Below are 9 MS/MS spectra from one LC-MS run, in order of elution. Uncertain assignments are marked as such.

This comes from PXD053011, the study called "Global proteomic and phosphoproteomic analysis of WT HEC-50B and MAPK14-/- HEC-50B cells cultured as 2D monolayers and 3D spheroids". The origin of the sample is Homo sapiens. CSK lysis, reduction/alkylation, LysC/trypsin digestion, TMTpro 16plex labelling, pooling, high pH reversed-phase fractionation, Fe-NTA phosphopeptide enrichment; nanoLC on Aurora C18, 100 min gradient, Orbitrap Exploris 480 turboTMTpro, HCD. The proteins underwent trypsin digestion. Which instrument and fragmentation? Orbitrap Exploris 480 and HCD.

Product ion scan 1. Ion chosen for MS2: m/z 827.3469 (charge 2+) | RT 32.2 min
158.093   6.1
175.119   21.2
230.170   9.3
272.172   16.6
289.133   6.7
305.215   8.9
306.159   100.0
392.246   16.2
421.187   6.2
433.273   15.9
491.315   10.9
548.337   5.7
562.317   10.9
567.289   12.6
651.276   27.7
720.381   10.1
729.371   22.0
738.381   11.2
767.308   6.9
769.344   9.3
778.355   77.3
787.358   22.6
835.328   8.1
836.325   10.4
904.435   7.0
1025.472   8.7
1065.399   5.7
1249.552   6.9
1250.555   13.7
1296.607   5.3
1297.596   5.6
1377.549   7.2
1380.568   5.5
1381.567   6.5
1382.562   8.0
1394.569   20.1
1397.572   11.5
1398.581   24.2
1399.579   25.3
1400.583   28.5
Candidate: [TMTpro]-SVGGDS[Phospho]DTEDMR as its M+1 isotope (98%)
Formula: C55[13C]7H103N16[15N]2O30PS; Bonds covered: 8 of 11; From protein: Protein TASOR (TASOR, Q9UK61); Location: 694-705
Peak identities: [(175.119, "y1 +R"), (306.159, "y2 +M"), (421.187, "y3 +D"), (651.276, "y5 +TE"), (392.246, "b1 +[TMTpro]-S"), (491.315, "b2 +V"), (548.337, "b3 +G"), (720.381, "b5 +GD"), (158.093, "y1-NH3"), (289.133, "y2-NH3"), (835.328, "y7-H3PO4"), (904.435, "b7-H3PO4"), (1249.552, "b10-H3PO4"), (305.215, "cleaved tag"), (836.325, "y7-H3PO4 iso1"), (1250.555, "b10-H3PO4 iso1")]

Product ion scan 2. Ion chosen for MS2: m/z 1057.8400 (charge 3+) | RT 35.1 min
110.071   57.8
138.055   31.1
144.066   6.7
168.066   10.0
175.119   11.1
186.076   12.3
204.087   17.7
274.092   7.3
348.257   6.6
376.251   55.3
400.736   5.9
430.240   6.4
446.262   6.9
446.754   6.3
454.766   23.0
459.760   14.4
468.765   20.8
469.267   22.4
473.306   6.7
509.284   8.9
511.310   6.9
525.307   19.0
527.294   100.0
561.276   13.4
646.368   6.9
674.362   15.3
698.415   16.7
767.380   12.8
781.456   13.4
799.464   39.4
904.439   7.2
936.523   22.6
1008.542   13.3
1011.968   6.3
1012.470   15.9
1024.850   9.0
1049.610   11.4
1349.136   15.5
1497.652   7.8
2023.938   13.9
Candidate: [TMTpro]-APPQTHLPSGASSGTGSASATHGGGS[Phospho]PPGTR as its M+2 isotope (90%)
Formula: C122[13C]7H207N40[15N]2O49P; Bonds covered: 9 of 30; From protein: Large proline-rich protein BAG6 (BAG6, P46379); Location: 88-118
Peak identities: [(175.119, "y1 +R"), (430.240, "y4 +PGT"), (527.294, "y5 +P"), (376.251, "b1 +[TMTpro]-A"), (473.306, "b2 +P"), (698.415, "b4 +PQ"), (799.464, "b5 +T"), (936.523, "b6 +H"), (468.765, "b6^2"), (1049.610, "b7 +L"), (525.307, "b7^2"), (509.284, "y5-H2O"), (767.380, "y9-H3PO4"), (904.439, "y10-H3PO4"), (1011.968, "y24-H3PO4^2"), (781.456, "b5-H2O"), (459.760, "b6-H2O^2"), (348.257, "a1"), (561.276, "int PPQTH"), (674.362, "int PPQTHL"), (110.071, "Imm-H"), (469.267, "b6^2 iso1"), (1012.470, "y24-H3PO4^2 iso1")]

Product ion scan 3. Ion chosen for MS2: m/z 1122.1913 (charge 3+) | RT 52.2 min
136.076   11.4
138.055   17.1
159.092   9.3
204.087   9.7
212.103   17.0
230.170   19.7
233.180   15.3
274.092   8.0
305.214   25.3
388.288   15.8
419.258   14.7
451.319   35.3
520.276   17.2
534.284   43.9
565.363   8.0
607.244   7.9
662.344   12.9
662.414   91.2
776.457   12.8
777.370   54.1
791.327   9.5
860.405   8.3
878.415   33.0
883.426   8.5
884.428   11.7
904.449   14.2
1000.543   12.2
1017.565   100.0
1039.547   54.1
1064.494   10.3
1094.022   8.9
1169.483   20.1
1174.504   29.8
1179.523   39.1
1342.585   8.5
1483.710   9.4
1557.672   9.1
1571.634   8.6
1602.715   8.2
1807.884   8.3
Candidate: [TMTpro]-NDQDTWDYTNPNLSGQGDPGSNPNK[TMTpro] with a sodium ion in place of a proton (+21.982 Da); the site is not settled (90%)
From protein: Heterogeneous nuclear ribonucleoprotein L (HNRNPL, P14866); Location: 278-302
Peak identities: [(451.319, "y1 +K[TMTpro]"), (565.363, "y2 +N"), (662.414, "y3 +P"), (776.457, "y4 +N"), (1017.565, "y7 +PGS"), (1483.710, "y12"), (1807.884, "y15 +PNL"), (904.449, "y15^2"), (419.258, "b1 +[TMTpro]-N"), (534.284, "b2 +D"), (662.344, "b3 +Q"), (777.370, "b4 +D"), (878.415, "b5 +T"), (1064.494, "b6 +W"), (1179.523, "b7 +D"), (1342.585, "b8 +Y"), (1557.672, "b10 +TN"), (1000.543, "y7-NH3"), (860.405, "b5-H2O"), (212.103, "int NP"), (136.076, "Imm-Y"), (159.092, "Imm-W"), (305.214, "cleaved tag")]

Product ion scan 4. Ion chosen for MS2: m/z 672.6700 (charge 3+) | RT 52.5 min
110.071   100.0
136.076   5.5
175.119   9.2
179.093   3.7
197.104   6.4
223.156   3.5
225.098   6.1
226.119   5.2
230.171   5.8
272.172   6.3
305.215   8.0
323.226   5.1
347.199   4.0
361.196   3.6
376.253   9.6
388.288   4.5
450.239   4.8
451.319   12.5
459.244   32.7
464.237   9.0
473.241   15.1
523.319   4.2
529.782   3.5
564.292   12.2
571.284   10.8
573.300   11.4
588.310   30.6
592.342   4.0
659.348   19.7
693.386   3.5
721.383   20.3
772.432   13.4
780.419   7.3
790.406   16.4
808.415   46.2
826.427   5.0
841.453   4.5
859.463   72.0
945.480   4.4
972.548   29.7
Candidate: [TMTpro]-AFS[Phospho]ESHISLAPQSTR as its M+1 isotope (95%)
Formula: C78[13C]7H137N22[15N]2O30P; Bonds covered: 8 of 14; From protein: Protein Shroom4 (SHROOM4, Q9ULL8); Location: 1057-1071
Peak identities: [(175.119, "y1 +R"), (588.310, "y5"), (659.348, "y6 +A"), (772.432, "y7 +L"), (859.463, "y8 +S"), (972.548, "y9 +I"), (376.253, "b1 +[TMTpro]-A"), (523.319, "b2 +F"), (571.284, "y5-NH3"), (841.453, "y8-H2O"), (592.342, "b3-H3PO4"), (721.383, "b4-H3PO4"), (808.415, "b5-H3PO4"), (945.480, "b6-H3PO4"), (529.782, "b7-H3PO4^2"), (573.300, "b8-H3PO4^2"), (197.104, "int SH-CO"), (225.098, "int SH"), (226.119, "int PQ"), (110.071, "Imm-H"), (305.215, "cleaved tag")]

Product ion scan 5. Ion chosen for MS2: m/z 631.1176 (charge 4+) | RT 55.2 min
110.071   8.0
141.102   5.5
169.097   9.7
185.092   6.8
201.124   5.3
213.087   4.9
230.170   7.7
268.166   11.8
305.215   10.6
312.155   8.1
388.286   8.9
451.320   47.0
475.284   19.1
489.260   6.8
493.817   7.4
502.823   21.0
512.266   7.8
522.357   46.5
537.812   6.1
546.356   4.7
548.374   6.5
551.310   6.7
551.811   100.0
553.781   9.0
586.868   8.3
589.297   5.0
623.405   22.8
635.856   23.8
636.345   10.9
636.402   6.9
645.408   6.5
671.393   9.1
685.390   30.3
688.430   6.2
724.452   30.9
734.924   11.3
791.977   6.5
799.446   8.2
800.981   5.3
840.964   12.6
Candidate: [TMTpro]-TS[Phospho]PK[TMTpro]PAVVETVTTAK[TMTpro] (80%); else [TMTpro]-T[Phospho]SPK[TMTpro]PAVVETVTTAK[TMTpro] (20%)
Same sequence; the site is what is uncertain.
From protein: Methionine--tRNA ligase, cytoplasmic (MARS1, P56192); Location: 824-838
Peak identities for the first candidate: [(451.320, "y1 +K[TMTpro]"), (522.357, "y2 +A"), (623.405, "y3 +T"), (724.452, "y4 +T"), (551.811, "b4^2"), (635.856, "b6^2 +PA"), (685.390, "b7^2 +V"), (734.924, "b8^2 +V"), (799.446, "b9^2 +E"), (475.284, "b2-H3PO4"), (502.823, "b4-H3PO4^2"), (586.868, "b6-H3PO4^2"), (636.402, "b7-H3PO4^2"), (800.981, "b10-H3PO4^2"), (840.964, "b10-H2O^2"), (141.102, "int PA-CO"), (169.097, "int PA"), (201.124, "int TV"), (268.166, "int PAV"), (305.215, "cleaved tag")]

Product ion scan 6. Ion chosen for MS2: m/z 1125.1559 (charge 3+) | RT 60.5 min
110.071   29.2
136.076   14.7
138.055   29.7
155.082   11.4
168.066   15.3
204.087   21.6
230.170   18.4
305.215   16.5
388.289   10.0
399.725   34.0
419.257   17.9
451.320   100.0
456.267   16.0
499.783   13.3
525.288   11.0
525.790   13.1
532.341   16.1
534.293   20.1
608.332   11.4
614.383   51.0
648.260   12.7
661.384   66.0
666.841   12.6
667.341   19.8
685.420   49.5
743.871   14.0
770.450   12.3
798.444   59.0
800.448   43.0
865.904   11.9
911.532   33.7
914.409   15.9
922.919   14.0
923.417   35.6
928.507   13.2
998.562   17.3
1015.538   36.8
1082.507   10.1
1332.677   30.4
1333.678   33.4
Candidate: [TMTpro]-NLEHLSS[Phospho]FSS[Phospho]DEDDPGYSQDAYK[TMTpro] as its M+1 isotope (50%); else [TMTpro]-NLEHLSS[Phospho]FS[Phospho]SDEDDPGYSQDAYK[TMTpro] as its M+1 isotope (45%); else [TMTpro]-NLEHLSSFS[Phospho]S[Phospho]DEDDPGYSQDAYK[TMTpro] as its M+1 isotope (5%)
Same sequence; the site is what is uncertain.
From protein: Glutamine and serine-rich protein 1 (QSER1, Q2KHR3); Location: 1222-1244
Peak identities for the first candidate: [(451.320, "y1 +K[TMTpro]"), (614.383, "y2 +Y"), (685.420, "y3 +A"), (800.448, "y4 +D"), (928.507, "y5 +Q"), (1015.538, "y6 +S"), (1332.677, "y9 +PGY"), (666.841, "y9^2"), (419.257, "b1 +[TMTpro]-N"), (532.341, "b2 +L"), (661.384, "b3 +E"), (798.444, "b4 +H"), (399.725, "b4^2"), (911.532, "b5 +L"), (456.267, "b5^2"), (998.562, "b6 +S"), (499.783, "b6^2"), (534.293, "b7-H3PO4^2"), (770.450, "a4"), (155.082, "int PG"), (648.260, "int PGYSQD"), (110.071, "Imm-H"), (136.076, "Imm-Y"), (305.215, "cleaved tag"), (667.341, "y9^2 iso1"), (1333.678, "y9 iso1")]

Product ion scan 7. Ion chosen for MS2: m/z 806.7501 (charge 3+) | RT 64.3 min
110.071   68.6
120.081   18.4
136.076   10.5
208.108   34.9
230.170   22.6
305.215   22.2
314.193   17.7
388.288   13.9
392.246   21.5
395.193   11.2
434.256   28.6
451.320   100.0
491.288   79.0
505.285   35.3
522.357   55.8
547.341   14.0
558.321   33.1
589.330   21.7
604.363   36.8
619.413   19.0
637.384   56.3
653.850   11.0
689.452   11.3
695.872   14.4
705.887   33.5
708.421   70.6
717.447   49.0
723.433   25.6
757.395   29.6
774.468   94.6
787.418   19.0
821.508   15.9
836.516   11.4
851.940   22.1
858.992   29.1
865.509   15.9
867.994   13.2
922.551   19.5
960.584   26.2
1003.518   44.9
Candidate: [TMTpro]-ELGLGC[Carbamidomethyl]S[Phospho]PPAETLADAK[TMTpro] as its M+1 isotope (99%)
Formula: C89[13C]14H172N21[15N]4O36PS; Bonds covered: 11 of 16; From protein: Katanin-interacting protein (KATNIP, O60303); Location: 654-670
Peak identities: [(451.320, "y1 +K[TMTpro]"), (522.357, "y2 +A"), (637.384, "y3 +D"), (708.421, "y4 +A"), (821.508, "y5 +L"), (922.551, "y6 +T"), (434.256, "b1 +[TMTpro]-E"), (547.341, "b2 +L"), (604.363, "b3 +G"), (717.447, "b4 +L"), (774.468, "b5 +G"), (1003.518, "b7-H3PO4"), (689.452, "a4"), (395.193, "int PPAE"), (305.215, "cleaved tag")]

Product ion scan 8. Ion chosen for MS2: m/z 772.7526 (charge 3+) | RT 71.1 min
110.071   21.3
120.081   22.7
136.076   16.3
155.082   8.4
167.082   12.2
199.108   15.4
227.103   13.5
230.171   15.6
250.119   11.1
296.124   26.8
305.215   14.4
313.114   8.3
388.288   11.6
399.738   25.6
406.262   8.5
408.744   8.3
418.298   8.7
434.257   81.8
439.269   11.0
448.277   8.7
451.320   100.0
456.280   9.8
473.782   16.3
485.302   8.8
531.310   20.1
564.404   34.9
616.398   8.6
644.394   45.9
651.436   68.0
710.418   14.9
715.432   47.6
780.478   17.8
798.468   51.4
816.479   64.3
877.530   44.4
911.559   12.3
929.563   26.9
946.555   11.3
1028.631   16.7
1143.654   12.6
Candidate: [TMTpro]-EPLATLVDQS[Phospho]PESLK[TMTpro] as its M+1 isotope (99%)
Formula: C87[13C]14H170N19[15N]4O35P; Bonds covered: 13 of 14; From protein: Putative Polycomb group protein ASXL2 (ASXL2, Q76L83); Location: 553-567
Peak identities: [(451.320, "y1 +K[TMTpro]"), (564.404, "y2 +L"), (651.436, "y3 +S"), (780.478, "y4 +E"), (877.530, "y5 +P"), (439.269, "y5^2"), (434.257, "b1 +[TMTpro]-E"), (531.310, "b2 +P"), (644.394, "b3 +L"), (715.432, "b4 +A"), (816.479, "b5 +T"), (929.563, "b6 +L"), (1028.631, "b7 +V"), (1143.654, "b8 +D"), (946.555, "y6-H3PO4"), (473.782, "y6-H3PO4^2"), (798.468, "b5-H2O"), (911.559, "b6-H2O"), (406.262, "a1"), (616.398, "a3"), (199.108, "int PE-CO"), (227.103, "int PE"), (305.215, "cleaved tag")]

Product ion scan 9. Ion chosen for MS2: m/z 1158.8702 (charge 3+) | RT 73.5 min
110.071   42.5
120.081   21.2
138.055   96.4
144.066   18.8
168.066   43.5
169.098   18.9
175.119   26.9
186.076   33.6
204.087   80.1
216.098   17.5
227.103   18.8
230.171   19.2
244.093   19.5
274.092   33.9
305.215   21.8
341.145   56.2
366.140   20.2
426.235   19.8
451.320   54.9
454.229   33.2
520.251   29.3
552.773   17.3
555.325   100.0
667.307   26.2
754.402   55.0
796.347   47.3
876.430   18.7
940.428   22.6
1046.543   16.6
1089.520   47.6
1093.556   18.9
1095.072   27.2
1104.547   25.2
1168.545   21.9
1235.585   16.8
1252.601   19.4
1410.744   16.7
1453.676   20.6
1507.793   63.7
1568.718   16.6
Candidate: [TMTpro]-M[Oxidation]TEEEVEMLVAGHEDSNGC[Carbamidomethyl]INYEELVR as its M+1 isotope (60%)
Peak identities: [(175.119, "y1 +R"), (1252.601, "y10"), (1453.676, "y12 +SN"), (1568.718, "y13 +D"), (940.428, "b5"), (1168.545, "b7 +VE"), (1235.585, "y10-NH3"), (876.430, "b5-CH4SO"), (1104.547, "b7-CH4SO"), (110.071, "Imm-H"), (305.215, "cleaved tag")]